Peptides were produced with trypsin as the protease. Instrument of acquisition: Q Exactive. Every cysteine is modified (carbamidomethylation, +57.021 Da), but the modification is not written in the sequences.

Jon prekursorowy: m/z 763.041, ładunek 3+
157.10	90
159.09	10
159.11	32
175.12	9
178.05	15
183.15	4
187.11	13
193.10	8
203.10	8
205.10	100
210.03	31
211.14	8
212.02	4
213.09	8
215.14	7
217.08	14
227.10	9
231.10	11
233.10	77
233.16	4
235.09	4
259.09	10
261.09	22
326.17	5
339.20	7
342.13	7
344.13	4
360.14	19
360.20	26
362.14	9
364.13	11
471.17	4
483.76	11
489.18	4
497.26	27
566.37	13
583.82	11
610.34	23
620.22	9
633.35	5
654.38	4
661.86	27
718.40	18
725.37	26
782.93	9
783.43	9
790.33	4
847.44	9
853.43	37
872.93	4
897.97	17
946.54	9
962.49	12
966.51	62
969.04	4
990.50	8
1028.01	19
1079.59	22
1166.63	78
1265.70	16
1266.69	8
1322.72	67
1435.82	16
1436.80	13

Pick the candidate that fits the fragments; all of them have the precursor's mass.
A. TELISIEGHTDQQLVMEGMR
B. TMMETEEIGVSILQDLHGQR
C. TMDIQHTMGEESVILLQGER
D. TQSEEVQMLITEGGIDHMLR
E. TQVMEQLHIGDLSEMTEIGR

Pick B, TMMETEEIGVSILQDLHGQR. Matched ions (b and y): 2 for A, 24 for B, 3 for C, 1 for D and 1 for E.

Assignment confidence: firm
Peak annotations:
y1 +R: 175.12
y3 +GQ: 360.20
y4 +H: 497.26
y5 +L: 610.34
y6 +D: 725.37
y7 +Q: 853.43
y8 +L: 966.51
y8^2: 483.76
y9 +I: 1079.59
y10 +S: 1166.63
y10^2: 583.82
y11 +V: 1265.70
y11^2: 633.35
y12 +G: 1322.72
y12^2: 661.86
y13 +I: 1435.82
y13^2: 718.40
y14^2 +E: 782.93
y15^2 +E: 847.44
y16^2 +T: 897.97
y17^2 +E: 962.49
y18^2 +M: 1028.01
b2 +TM: 233.10
b3 +M: 364.13
a2: 205.10
int. GV: 157.10
int. VS-CO: 159.11
int. VS: 187.11
int. ET-CO: 203.10
int. ET-H2O: 213.09
int. ET: 231.10
int. EE: 259.09
int. ME: 261.09
int. ETE-H2O: 342.13
int. MET-H2O: 344.13
int. ETE: 360.14
int. MET: 362.14
int. ETEE: 489.18
y14^2+i: 783.43